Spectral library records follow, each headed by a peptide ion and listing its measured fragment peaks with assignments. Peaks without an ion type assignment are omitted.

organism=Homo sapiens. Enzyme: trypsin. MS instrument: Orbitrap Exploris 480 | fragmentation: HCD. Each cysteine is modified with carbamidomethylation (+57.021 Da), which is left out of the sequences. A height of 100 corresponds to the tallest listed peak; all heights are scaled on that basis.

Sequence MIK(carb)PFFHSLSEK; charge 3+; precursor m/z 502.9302
110.071 8 Imm-H
120.080 10 Imm-F
129.102 29 y1-H2O
130.086 11 y1-NH3
147.113 17 y1
217.136 100 a2
245.130 25 b2
416.229 9 b3
546.278 85 y9++
563.302 18 y5
623.314 36 y10-NH3++
631.830 12 y10++
700.359 17 y6
847.425 22 y7
994.501 9 y8
1091.548 30 y9
Match probability: 90%

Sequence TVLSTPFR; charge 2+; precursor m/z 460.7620
120.080 7 Imm-F
173.128 93 a2
175.119 8 y1
201.122 52 b2
314.208 4 b3
402.214 4 y3-NH3
419.240 10 y3
520.283 11 y4
607.316 36 y5
720.400 100 y6
Match probability: 99%